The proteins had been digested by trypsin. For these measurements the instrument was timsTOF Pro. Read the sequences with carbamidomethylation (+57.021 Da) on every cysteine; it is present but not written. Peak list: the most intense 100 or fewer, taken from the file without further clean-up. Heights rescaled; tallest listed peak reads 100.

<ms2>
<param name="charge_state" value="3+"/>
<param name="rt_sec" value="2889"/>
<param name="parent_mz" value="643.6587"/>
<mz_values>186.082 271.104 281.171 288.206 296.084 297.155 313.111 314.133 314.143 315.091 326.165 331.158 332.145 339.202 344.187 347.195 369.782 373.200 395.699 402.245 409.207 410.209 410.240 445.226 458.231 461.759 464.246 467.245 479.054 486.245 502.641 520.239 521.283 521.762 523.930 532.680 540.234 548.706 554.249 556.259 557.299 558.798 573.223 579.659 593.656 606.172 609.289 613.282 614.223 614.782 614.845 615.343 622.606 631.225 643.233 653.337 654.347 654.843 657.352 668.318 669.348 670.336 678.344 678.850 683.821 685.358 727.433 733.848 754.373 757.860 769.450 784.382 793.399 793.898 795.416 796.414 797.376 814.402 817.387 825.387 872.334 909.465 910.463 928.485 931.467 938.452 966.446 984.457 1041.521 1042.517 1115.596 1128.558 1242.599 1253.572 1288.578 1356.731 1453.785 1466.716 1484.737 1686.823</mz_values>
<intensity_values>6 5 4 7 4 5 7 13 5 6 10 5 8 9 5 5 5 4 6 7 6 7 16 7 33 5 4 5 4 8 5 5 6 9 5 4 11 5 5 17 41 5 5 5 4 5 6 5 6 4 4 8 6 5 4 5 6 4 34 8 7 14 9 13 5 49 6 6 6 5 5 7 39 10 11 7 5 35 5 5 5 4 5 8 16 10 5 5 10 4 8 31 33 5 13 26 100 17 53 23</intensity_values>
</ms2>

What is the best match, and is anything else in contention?
1) ELTTEINSNLEQVSSHK [secure]

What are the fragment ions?
314.133: internal TTE-H2O
326.165: b(3)-H2O
332.145: internal TTE
445.226: b(4)
458.231: y(4)
464.246: y(8)²⁺
556.259: b(5)-H2O
557.299: y(5)
613.282: y(11)-NH3²⁺
669.348: b(6)-H2O
678.344: y(12)²⁺
678.850: y(12)²⁺ iso1
685.358: y(6)
793.399: y(14)²⁺
793.898: y(14)²⁺ iso1
797.376: y(7)-NH3
814.402: y(7)
909.465: y(8)-H2O
910.463: y(8)-NH3
984.457: b(9)-H2O
1041.521: y(9)
1042.517: y(9) iso1
1128.558: y(10)
1242.599: y(11)
1466.716: y(13)-H2O
1484.737: y(13)
1686.823: y(15)

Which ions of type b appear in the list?
b4.

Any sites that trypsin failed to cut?
It has none.

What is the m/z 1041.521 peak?
Assignment for m/z 1041.521: y(9), i.e. the last 9 residues (NLEQVSSHK), charge 1+.